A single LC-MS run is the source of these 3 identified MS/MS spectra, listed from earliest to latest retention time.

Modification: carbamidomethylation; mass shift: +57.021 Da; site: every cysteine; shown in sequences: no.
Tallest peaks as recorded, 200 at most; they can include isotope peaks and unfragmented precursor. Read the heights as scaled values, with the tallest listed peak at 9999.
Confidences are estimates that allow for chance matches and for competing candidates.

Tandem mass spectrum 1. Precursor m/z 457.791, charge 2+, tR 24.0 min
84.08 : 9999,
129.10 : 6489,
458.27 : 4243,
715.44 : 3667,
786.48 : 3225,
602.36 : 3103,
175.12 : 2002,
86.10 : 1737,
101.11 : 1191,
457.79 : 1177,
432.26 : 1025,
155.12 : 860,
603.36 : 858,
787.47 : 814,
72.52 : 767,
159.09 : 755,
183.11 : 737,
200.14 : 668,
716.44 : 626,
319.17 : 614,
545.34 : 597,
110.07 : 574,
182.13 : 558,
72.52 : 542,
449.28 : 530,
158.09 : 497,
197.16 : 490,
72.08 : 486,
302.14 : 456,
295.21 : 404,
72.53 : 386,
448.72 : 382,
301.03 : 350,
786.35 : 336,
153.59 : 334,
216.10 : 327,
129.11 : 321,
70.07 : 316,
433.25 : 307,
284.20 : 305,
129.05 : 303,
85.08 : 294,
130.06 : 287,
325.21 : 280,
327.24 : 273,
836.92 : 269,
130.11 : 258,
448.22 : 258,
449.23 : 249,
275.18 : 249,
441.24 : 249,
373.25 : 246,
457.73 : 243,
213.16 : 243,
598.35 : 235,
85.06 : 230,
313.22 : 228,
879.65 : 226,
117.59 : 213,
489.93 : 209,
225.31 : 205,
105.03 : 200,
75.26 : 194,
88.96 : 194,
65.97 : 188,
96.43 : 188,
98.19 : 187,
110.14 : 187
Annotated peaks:
175.12,y1
319.17,y3
432.26,y4
545.34,y5
602.36,y6
715.44,y7
786.48,y8
200.14,b2
313.22,b3
158.09,y1-NH3
302.14,y3-NH3
182.13,b2-H2O
183.11,b2-NH3
295.21,b3-H2O
101.11,a1
449.28,precursor-NH3++
457.79,precursor++
284.20,internal LGL
84.08,imm(K-NH3)
86.10,imm(L/I)
129.11,imm(R)
85.08,imm(K-NH3) 13C
603.36,y6 13C
716.44,y7 13C
Match: KALGLLGSR (high, 99%)
Modifications: none

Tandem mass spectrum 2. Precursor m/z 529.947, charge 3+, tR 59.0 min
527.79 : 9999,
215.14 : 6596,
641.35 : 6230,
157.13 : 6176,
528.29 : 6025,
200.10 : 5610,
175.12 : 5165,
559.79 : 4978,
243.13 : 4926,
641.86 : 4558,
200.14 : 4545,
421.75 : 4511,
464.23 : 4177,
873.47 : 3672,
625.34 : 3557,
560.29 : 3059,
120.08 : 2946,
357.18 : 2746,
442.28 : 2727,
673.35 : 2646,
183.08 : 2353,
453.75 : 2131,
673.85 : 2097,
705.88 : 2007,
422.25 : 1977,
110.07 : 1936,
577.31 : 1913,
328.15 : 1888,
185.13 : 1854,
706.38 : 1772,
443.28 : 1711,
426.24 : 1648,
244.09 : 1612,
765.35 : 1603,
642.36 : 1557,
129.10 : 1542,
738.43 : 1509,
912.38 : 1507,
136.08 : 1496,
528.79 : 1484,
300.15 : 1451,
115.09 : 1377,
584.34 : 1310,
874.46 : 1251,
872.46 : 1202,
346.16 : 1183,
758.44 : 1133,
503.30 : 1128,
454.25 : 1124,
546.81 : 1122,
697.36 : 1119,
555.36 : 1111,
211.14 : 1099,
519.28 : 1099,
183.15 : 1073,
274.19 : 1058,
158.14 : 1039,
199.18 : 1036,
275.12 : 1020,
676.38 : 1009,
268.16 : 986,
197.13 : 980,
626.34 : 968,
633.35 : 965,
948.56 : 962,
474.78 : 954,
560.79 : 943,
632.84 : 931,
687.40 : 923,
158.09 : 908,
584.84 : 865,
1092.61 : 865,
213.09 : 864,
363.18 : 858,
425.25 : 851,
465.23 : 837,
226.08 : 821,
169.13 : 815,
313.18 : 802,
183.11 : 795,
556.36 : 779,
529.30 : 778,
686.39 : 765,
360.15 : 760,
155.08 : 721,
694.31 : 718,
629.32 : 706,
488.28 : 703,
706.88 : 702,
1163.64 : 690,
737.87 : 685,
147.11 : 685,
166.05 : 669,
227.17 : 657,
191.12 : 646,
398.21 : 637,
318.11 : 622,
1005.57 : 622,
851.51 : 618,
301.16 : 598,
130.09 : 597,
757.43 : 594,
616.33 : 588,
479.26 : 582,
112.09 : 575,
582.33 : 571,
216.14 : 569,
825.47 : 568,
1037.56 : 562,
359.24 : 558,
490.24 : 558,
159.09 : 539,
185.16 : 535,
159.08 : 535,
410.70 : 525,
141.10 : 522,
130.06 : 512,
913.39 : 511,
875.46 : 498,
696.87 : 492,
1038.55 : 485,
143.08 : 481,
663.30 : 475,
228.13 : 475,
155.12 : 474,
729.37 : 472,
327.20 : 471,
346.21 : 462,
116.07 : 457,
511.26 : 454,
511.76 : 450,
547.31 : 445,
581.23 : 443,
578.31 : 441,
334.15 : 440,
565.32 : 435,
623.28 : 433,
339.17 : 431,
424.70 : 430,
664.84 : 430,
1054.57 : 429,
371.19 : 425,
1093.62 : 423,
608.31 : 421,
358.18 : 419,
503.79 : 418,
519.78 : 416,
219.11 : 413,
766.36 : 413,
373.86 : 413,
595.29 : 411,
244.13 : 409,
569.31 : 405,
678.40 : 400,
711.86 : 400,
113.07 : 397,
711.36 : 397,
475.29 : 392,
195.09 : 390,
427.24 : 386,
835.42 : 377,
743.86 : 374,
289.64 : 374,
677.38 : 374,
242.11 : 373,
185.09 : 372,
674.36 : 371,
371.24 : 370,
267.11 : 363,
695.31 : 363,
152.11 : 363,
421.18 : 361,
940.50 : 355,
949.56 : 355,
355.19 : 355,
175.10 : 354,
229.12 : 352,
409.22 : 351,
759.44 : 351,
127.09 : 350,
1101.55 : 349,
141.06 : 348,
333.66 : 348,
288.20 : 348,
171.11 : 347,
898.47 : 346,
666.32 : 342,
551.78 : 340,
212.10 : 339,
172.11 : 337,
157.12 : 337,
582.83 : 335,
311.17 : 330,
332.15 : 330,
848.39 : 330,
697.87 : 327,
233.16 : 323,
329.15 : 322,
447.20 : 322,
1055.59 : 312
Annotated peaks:
175.12,y1
490.24,y4
453.75,y7++
511.26,y8++
559.79,y9++
616.33,y10++
673.35,y11++
737.87,y12++
243.13,b2
357.18,b3
158.09,y1-NH3
426.24,y4-CH4SO
629.32,y5-NH3
421.75,y7-CH4SO++
479.26,y8-CH4SO++
1054.57,y9-CH4SO
1101.55,y9-NH3
527.79,y9-CH4SO++
584.34,y10-CH4SO++
641.35,y11-CH4SO++
664.84,y11-NH3++
705.88,y12-CH4SO++
339.17,b3-H2O
215.14,a2
360.15,internal PDF
112.09,imm(R-NH3)
120.08,imm(F)
216.14,a2 13C
244.13,b2 13C
358.18,b3 13C
422.25,y7-CH4SO++ 13C
427.24,y4-CH4SO 13C
454.25,y7++ 13C
528.29,y9-CH4SO++ 13C
528.79,y9-CH4SO++ 13C2
560.29,y9++ 13C
560.79,y9++ 13C2
584.84,y10-CH4SO++ 13C
641.86,y11-CH4SO++ 13C
642.36,y11-CH4SO++ 13C2
673.85,y11++ 13C
706.38,y12-CH4SO++ 13C
706.88,y12-CH4SO++ 13C2
Match: LENIPDFIRPM[+15.9949]AR (high, 99%)
Modifications: oxidation on M11
Probably co-isolated: AIDAMIPIGR, charge 2, m/z 528.79; its peaks: b2 185.13, b3 300.15, b4 371.19, y4 442.28, y5 555.36, y7 757.43, y8 872.46

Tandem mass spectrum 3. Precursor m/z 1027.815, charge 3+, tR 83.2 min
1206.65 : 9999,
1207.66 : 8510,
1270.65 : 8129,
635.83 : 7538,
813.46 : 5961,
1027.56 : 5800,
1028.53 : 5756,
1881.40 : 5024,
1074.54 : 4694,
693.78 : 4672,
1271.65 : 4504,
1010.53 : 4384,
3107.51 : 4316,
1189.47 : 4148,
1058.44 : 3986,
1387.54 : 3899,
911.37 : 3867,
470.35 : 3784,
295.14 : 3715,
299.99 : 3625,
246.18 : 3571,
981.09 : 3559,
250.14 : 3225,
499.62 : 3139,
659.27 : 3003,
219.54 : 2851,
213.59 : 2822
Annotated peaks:
246.18,y2
813.46,y7
1074.54,y9
1270.65,y11
635.83,y11++
911.37,b7
1058.44,b8
1189.47,b9
659.27,b10++
1387.54,b11-NH3
693.78,b11-H2O++
1271.65,y11 13C
Match: LQCDQHEFMQSFFLPVM[+15.9949]NPHYAVVK (fairly high, 90%)
Modifications: oxidation on M17

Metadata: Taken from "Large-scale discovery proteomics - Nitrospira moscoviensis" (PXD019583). The sample was obtained from Nitrospira moscoviensis. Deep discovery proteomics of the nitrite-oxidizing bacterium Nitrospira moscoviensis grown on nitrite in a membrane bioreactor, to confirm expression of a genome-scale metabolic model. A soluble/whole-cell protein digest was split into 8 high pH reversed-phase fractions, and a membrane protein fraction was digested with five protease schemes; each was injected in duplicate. Recorded for this sample: run type: fraction series; strain: M-1; genome: NZ_CP011801.1; material: cells; medium: NOB mineral salts medium with nitrite; setting: membrane bioreactor, steady state; extract: soluble protein fraction, high pH reversed-phase fractionated; fraction: high pH fraction 6. The proteins underwent trypsin digestion. Note that the instrument was Q Exactive.